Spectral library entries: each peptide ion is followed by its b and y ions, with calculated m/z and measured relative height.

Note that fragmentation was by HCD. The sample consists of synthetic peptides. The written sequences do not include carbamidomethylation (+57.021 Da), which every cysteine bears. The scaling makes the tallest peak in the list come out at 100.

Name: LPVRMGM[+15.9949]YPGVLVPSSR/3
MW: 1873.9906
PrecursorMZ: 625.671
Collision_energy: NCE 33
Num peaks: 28
175.119 7 y1
211.144 5 b2
223.622 10 y4++
273.156 1 y5++
349.183 5 y3
401.209 4 b7++
446.236 100 y4
456.269 14 y9++
466.314 6 b4
482.741 4 b8++
531.267 1 b9++
537.801 1 y10++
545.304 44 y5
559.778 17 b10++
609.312 11 b11++
658.388 63 y6
665.854 1 b12++
757.457 12 y7
801.411 23 b7
814.478 35 y8
832.934 1 y15++
881.461 7 y16++
911.531 44 y9
964.474 37 b8
1074.594 2 y10
1118.549 13 b10
1217.617 9 b11
1330.701 3 b12

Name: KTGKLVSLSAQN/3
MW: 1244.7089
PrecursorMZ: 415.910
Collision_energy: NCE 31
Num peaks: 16
133.061 100 y1
230.150 5 b2
287.171 5 b3
314.213 4 b6++
357.729 8 b7++
414.271 11 b8++
415.266 15 b4
457.787 24 b9++
493.306 38 b10++
528.350 10 b5
557.335 4 b11++
627.419 17 b6
714.451 14 b7
827.535 13 b8
914.567 9 b9
985.604 17 b10

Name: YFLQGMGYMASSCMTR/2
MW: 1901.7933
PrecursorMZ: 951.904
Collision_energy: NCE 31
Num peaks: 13
175.119 12 y1
311.139 56 b2
424.223 12 b3
654.270 7 y5
741.302 23 y6
812.339 34 y7
943.379 46 y8
1106.443 23 y9
1163.464 81 y10
1294.505 26 y11
1351.526 100 y12
1479.585 30 y13
1592.669 9 y14

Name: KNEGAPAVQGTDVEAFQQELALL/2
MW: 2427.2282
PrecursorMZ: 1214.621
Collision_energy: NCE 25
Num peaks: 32
243.145 4 b2
245.186 5 y2
316.223 2 y3
372.188 7 b3
429.209 3 b4
429.307 6 y4
500.246 87 b5
558.350 6 y5
597.299 3 b6
668.336 20 b7
686.408 11 y6
698.839 2 b14++
734.357 4 b15++
767.405 54 b8
807.892 3 b16++
814.467 12 y7
871.921 7 b17++
895.463 35 b9
935.950 17 b18++
952.485 6 b10
961.535 5 y8
1000.471 61 b19++
1032.572 4 y9
1053.532 10 b11
1057.013 57 b20++
1092.532 100 b21++
1149.074 60 b22++
1168.559 9 b12
1267.628 12 b13
1396.670 9 b14
1467.707 4 b15
1614.776 4 b16

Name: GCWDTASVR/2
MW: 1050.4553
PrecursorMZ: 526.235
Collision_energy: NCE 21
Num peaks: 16
175.119 4 y1
218.059 61 b2
274.187 3 y2
361.219 10 y3
404.139 9 b3
417.709 11 y7++
432.257 11 y4
497.724 9 y8++
519.166 5 b4
533.304 16 y5
620.213 5 b5
648.331 41 y6
691.250 3 b6
778.282 1 b7
834.410 100 y7
877.351 1 b8

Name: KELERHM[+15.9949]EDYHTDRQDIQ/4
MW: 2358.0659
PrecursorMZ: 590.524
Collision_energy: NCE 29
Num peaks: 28
147.076 19 y1
258.145 3 b2
260.160 3 y2
328.690 2 b5++
371.229 1 b3
397.219 2 b6++
470.737 2 b7++
495.558 16 b11+++
506.744 6 y8++
529.240 5 b12+++
535.258 4 b8++
567.583 2 b13+++
588.276 43 y9++
592.772 100 b9++
620.608 1 y14+++
659.347 2 y5
662.302 2 b15+++
663.622 2 y15+++
674.304 23 b10++
700.645 96 b16+++
701.317 79 y16+++
738.340 58 b17+++
742.833 4 b11++
744.331 30 y17+++
774.374 7 y6
875.422 16 y7
1050.464 3 b16++
1184.536 1 b9

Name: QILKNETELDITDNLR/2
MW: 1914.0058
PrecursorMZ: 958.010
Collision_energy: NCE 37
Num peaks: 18
175.119 32 y1
242.150 49 b2
288.203 10 y2
355.234 14 b3
402.246 100 y3
517.273 11 y4
618.321 23 y5
731.405 89 y6
780.897 5 y13++
837.439 2 y14++
846.432 34 y7
959.516 33 y8
1088.558 23 y9
1189.606 44 y10
1318.649 31 y11
1432.691 63 y12
1560.786 22 y13
1673.870 11 y14

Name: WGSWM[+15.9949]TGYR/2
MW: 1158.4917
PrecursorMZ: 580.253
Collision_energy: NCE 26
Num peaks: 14
175.119 14 y1
244.108 35 b2
331.140 27 b3
338.182 9 y2
395.204 36 y3
415.187 8 y6++
458.703 15 y7++
496.251 65 y4
517.219 2 b4
643.287 78 y5
664.255 2 b5
829.366 42 y6
916.398 64 y7
973.420 100 y8

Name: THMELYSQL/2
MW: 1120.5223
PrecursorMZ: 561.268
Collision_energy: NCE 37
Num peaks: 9
132.102 32 y1
239.114 88 b2
260.160 4 y2
370.154 55 b3
431.692 2 b7++
499.197 100 b4
612.281 83 b5
775.344 19 b6
862.376 2 b7

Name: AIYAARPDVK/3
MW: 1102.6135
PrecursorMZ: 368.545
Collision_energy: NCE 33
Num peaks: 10
147.113 100 y1
185.128 22 b2
246.181 92 y2
378.722 6 y7++
458.261 13 y4
460.253 13 y8++
614.362 6 y5
685.399 42 y6
756.436 79 y7
919.500 12 y8

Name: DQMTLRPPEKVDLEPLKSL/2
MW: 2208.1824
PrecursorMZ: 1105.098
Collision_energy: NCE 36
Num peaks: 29
132.102 1 y1
219.134 3 y2
244.093 69 b2
347.229 78 y3
375.133 12 b3
460.313 6 y4
476.181 14 b4
557.366 76 y5
589.265 3 b5
648.342 12 b11++
686.408 4 y6
705.856 16 b12++
745.366 100 b6
799.492 4 y7
826.919 7 b14++
842.419 4 b7
875.446 18 b15++
914.519 4 y8
931.988 11 b16++
983.556 2 y17++
996.035 15 b17++
1039.551 12 b18++
1047.585 8 y18++
1068.514 20 b9
1196.609 9 b10
1295.678 11 b11
1410.705 23 b12
1464.831 2 y13
1523.789 2 b13

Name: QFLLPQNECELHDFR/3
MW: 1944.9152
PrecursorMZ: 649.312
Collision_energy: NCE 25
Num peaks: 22
175.119 1 y1
276.134 5 b2
287.640 1 y4++
322.187 9 y2
389.218 7 b3
437.214 2 y3
488.719 1 y7++
502.302 2 b4
553.240 1 y8++
574.273 2 y4
610.262 3 y9++
674.291 2 y10++
687.357 1 y5
722.817 100 y11++
779.359 13 y12++
816.400 1 y6
835.901 8 y13++
909.436 1 y14++
976.431 2 y7
1105.473 1 y8
1219.516 2 y9
1444.627 1 y11